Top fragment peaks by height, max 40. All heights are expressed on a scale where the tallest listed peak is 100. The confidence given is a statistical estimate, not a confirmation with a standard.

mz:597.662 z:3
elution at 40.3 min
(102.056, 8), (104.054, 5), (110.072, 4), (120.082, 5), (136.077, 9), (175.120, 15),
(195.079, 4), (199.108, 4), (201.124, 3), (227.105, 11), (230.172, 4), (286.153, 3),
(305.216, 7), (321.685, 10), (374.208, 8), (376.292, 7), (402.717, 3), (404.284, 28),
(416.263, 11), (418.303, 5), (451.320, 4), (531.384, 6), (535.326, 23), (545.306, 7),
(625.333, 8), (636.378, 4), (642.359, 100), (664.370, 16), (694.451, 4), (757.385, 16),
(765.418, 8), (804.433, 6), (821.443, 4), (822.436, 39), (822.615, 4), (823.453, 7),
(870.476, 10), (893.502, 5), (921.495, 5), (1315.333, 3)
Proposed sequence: [TMTpro]-VMETGVIDPEIQR (prob. 0.99)
Modified residues: a TMTpro tag on the N-terminus
Chemical formula: C71[13C]7H132N18[15N]2O25S
Theoretical neutral mass: 1789.9569 Da
Bond coverage: 11 of 12
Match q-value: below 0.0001
Observed mass: 1789.964 Da
Peak assignments: 102.06 immonium E | 104.05 immonium M | 175.12 y1 | 199.11 PE-CO internal | 227.11 PE internal | 286.15 y2-NH3 | 305.22 intact tag | 321.69 y5++ | 376.29 a1 | 404.28 b1 | 416.26 y3 | 535.33 b2 | 545.31 y4 | 625.33 y5-NH3 | 636.38 a3 | 642.36 y5 | 664.37 b3 | 757.39 y6 | 765.42 b4 | 804.43 b5-H2O | 822.44 b5 | 870.48 y7 | 921.50 b6

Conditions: The biological material was derived from Mus musculus. Conditions of this sample: material: medial prefrontal cortex. Proteolytic enzyme: trypsin. Instrument of acquisition: Orbitrap Fusion Lumos.